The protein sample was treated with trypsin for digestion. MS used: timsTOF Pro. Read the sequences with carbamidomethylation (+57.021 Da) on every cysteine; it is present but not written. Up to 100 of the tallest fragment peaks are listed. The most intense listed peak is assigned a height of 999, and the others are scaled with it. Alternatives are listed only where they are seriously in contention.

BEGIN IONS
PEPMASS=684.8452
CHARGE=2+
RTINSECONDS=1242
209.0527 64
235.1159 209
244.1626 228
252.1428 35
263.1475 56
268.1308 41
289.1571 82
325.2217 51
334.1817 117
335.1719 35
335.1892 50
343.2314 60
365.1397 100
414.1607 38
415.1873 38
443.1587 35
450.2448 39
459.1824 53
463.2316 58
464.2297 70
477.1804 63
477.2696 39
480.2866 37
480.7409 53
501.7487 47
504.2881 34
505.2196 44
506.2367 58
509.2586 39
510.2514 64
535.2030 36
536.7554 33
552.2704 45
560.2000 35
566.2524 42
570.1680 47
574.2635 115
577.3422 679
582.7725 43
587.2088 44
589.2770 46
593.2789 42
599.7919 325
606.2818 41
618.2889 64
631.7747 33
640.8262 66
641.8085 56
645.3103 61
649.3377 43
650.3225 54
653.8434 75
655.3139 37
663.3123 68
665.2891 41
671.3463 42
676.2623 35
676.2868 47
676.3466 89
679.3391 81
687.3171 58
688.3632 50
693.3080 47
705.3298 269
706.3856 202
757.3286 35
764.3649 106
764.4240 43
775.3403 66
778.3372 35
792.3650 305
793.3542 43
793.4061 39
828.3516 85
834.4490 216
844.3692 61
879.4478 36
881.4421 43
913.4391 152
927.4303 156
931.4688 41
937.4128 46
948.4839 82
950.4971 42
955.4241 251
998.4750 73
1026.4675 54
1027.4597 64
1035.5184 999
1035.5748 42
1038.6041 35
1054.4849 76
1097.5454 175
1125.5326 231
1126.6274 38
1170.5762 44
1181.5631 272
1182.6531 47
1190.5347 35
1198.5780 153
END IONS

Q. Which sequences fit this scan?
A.
1. AVYSNQEPHVPK (firm)

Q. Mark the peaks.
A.
- 244.16: y2
- 343.23: y3
- 480.29: y4
- 577.34: y5
- 706.39: y6
- 834.45: y7
- 948.48: y8
- 1035.52: y9
- 1198.58: y10
- 599.79: y10^2
- 649.34: y11^2
- 334.18: b3
- 663.31: b6
- 792.37: b7
- 1026.47: b9
- 1125.53: b10
- 325.22: y3-18
- 931.47: y8-17
- 509.26: y9-18^2
- 1181.56: y10-17
- 640.83: y11-17^2
- 645.31: b6-18
- 775.34: b7-17
- 505.22: b9-17^2
- 676.35: prec-17^2
- 235.12: internal PH
- 459.18: internal SNQE
- 463.23: internal EPHV